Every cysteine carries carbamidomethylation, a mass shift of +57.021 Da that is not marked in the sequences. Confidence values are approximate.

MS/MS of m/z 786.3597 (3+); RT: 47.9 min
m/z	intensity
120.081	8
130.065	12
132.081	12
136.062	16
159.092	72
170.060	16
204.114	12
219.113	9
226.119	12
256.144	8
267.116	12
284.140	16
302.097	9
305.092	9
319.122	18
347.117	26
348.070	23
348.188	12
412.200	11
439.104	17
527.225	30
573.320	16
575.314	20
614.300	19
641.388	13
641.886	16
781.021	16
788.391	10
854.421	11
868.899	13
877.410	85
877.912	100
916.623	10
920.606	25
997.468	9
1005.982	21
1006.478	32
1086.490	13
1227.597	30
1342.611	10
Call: WCGSIPWQDPDSKEHSVSNK
Confidence: 90%
Also possible: none
Elemental formula: C102H149N29O34S
Monoisotopic mass: 2356.0542 Da
Mass error: +1.3 ppm
Matched intensity: 60%
Source protein: Transcription termination factor 2 (TTF2, Q9UNY4)
Organism: Homo sapiens
Precursor neutral mass: 2356.057 Da
Matched peaks: [(348.188, "y3"), (1227.597, "y11"), (614.300, "y11++"), (1342.611, "y12"), (877.410, "y15++"), (1005.982, "y18++"), (347.117, "b2"), (868.899, "y15-NH3++"), (997.468, "y18-NH3++"), (319.122, "a2"), (305.092, "int CGS"), (412.200, "int PWQ"), (527.225, "int PWQD"), (159.092, "immonium W"), (877.912, "y15++ isotope"), (1006.478, "y18++ isotope")]

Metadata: Sampled organism(s): Homo sapiens. Recorded for this sample: extract: whole proteome; method: triplex SILAC (light/medium/heavy), basic reversed-phase fractionation, Q Exactive; silac mix: light DMSO, medium lenalidomide 1 uM, heavy lenalidomide 10 uM; fraction: 07. The peptides result from digestion with trypsin. Fragmentation was done with HCD.